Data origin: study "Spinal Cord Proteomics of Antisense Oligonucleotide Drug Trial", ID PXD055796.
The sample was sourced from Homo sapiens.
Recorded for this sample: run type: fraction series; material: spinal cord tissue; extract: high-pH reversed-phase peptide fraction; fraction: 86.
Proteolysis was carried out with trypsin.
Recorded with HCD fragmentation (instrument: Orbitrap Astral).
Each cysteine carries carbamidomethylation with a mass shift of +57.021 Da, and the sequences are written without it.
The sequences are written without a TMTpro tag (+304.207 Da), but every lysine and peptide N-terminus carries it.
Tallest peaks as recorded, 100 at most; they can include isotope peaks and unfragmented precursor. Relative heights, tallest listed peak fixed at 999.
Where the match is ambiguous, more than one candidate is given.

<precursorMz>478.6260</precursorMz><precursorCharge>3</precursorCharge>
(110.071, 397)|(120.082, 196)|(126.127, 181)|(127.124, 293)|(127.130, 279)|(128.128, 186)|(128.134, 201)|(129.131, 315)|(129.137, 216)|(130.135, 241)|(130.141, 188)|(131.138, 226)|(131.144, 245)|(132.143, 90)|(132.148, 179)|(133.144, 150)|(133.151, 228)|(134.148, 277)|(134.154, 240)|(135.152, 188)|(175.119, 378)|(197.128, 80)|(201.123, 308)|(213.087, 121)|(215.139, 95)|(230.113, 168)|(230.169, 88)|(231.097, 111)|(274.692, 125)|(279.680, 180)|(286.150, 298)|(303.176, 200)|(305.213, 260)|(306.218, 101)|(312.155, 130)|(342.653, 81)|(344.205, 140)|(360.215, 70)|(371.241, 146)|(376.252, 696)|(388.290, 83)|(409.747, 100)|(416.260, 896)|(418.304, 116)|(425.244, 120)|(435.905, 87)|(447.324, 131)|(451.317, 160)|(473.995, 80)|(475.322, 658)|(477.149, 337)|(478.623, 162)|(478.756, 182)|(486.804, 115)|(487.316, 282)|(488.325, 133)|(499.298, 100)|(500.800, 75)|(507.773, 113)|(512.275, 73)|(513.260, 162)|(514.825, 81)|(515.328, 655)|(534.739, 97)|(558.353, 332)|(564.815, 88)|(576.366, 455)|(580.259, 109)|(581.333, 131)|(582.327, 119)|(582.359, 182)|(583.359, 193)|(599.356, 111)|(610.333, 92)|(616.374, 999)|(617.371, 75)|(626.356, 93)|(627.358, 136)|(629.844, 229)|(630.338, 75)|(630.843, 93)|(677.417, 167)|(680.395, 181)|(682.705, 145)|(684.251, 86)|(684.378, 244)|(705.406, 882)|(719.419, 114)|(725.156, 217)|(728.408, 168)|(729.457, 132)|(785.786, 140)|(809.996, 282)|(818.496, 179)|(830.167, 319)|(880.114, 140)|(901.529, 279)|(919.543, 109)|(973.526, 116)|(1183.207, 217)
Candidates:
#1 AVTELTVIQR (0.99)
Mods: only the fixed ones | Chemical formula: C57[13C]7H113N15[15N]2O19 | Monoisotopic mass: 1432.8574 Da | Precursor mass error: -0.9 ppm | Matched intensity: 61% | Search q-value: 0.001 | Organism: Homo sapiens | Precursor neutral mass: 1432.856 Da
What each peak is: 126.127 -> tag reporter | 127.124 -> tag reporter | 127.130 -> tag reporter | 128.128 -> tag reporter | 128.134 -> tag reporter | 129.131 -> tag reporter | 129.137 -> tag reporter | 130.135 -> tag reporter | 130.141 -> tag reporter | 131.138 -> tag reporter | 131.144 -> tag reporter | 132.143 -> tag reporter | 132.148 -> tag reporter | 133.144 -> tag reporter | 133.151 -> tag reporter | 134.148 -> tag reporter | 134.154 -> tag reporter | 135.152 -> tag reporter | 175.119 -> y1 | 197.128 -> int(LT-H2O) | 201.123 -> int(VT) | 213.087 -> int(TE-H2O) | 215.139 -> int(LT) | 231.097 -> int(TE) | 286.150 -> y2-NH3 | 303.176 -> y2 | 305.213 -> cleaved tag | 306.218 -> cleaved tag isotope | 376.252 -> b1 | 416.260 -> y3 | 447.324 -> a2 | 475.322 -> b2 | 478.623 -> parent³⁺ | 515.328 -> y4 | 558.353 -> b3-H2O | 576.366 -> b3 | 599.356 -> y5-NH3 | 616.374 -> y5 | 677.417 -> a4 | 705.406 -> b4 | 729.457 -> y6 | 818.496 -> b5 | 901.529 -> b6-H2O | 919.543 -> b6